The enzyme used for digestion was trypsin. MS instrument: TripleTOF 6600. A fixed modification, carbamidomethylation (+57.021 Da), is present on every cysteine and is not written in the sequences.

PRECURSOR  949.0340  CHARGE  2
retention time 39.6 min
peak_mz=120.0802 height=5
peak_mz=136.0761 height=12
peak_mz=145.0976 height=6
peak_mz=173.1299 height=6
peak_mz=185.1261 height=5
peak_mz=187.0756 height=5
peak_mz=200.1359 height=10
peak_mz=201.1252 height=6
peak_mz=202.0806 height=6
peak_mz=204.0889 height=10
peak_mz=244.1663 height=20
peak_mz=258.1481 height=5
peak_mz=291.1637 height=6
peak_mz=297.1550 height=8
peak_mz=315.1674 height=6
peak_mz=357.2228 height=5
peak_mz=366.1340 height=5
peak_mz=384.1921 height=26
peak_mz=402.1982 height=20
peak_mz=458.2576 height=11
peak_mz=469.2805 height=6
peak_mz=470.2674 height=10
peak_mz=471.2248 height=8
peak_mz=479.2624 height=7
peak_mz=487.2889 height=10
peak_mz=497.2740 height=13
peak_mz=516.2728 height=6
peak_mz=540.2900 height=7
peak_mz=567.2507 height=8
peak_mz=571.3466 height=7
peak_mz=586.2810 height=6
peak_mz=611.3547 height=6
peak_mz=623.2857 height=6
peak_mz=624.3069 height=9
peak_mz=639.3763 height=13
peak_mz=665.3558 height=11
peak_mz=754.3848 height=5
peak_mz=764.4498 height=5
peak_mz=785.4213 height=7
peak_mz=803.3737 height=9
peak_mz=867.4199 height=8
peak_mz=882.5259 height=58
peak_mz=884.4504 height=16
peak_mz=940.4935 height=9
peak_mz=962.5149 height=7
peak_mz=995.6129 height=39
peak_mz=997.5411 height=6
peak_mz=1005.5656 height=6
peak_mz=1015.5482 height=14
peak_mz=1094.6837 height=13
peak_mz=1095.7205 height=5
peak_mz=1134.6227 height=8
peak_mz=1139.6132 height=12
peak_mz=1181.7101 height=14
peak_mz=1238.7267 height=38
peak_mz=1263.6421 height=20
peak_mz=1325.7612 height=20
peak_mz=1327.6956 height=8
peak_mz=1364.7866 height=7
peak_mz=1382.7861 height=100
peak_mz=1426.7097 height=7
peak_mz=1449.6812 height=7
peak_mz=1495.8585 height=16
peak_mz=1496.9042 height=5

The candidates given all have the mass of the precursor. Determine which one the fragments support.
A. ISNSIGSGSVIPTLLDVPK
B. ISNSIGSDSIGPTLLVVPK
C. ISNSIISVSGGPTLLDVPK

The answer is ISNSIGSGSVIPTLLDVPK, option A. Matched b and y ions stand at 16 for A, 8 for B and 11 for C.

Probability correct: 99%
Annotation:
244.17	y2
458.26	y4
571.35	y5
882.53	y8
995.61	y9
1094.68	y10
1181.71	y11
1238.73	y12
1325.76	y13
1382.79	y14
1495.86	y15
201.13	b2
315.17	b3
402.20	b4
803.37	b9
1015.55	b11
611.35	y12-NH3 2+
1364.79	y14-H2O
297.16	b3-H2O
384.19	b4-H2O
497.27	b5-H2O
884.45	b10-H2O
997.54	b11-H2O
173.13	a2
202.08	internal SN
258.15	internal SIG
639.38	internal PTLLDV